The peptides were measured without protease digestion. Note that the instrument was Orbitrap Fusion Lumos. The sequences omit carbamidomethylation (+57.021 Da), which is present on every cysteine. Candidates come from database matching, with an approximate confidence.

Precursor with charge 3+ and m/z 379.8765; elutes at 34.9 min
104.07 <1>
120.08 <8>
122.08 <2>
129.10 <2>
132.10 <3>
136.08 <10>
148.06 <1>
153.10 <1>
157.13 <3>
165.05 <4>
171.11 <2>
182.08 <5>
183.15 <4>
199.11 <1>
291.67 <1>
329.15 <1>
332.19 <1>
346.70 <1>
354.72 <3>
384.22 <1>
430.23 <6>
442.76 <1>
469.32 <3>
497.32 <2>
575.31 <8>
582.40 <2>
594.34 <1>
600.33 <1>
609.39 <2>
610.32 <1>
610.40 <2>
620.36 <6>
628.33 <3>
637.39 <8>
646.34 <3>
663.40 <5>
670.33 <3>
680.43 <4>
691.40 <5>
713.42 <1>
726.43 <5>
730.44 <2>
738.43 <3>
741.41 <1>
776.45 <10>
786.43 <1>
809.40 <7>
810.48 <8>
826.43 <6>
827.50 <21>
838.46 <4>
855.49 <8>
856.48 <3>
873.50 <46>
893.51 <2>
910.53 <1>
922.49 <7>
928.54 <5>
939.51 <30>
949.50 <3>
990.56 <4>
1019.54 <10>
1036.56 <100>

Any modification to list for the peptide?
No, none.

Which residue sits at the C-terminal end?
Tyrosine, Y.

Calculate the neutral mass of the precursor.
Mass (neutral) 1136.608 Da, computed as (m/z − 1.00728) × 3.

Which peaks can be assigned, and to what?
{"1036.56": "y8", "939.51": "y7", "1019.54": "y8-NH3", "136.08": "Imm-Y", "120.08": "Imm-F", "637.39": "internal PIRNR", "922.49": "y7-NH3", "809.40": "y6-NH3", "826.43": "y6", "182.08": "y1", "670.33": "y5", "738.43": "b6", "171.11": "a2", "329.15": "y2", "199.11": "b2"}

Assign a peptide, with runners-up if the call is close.
TPIRNRAFY
How sure: high, 99%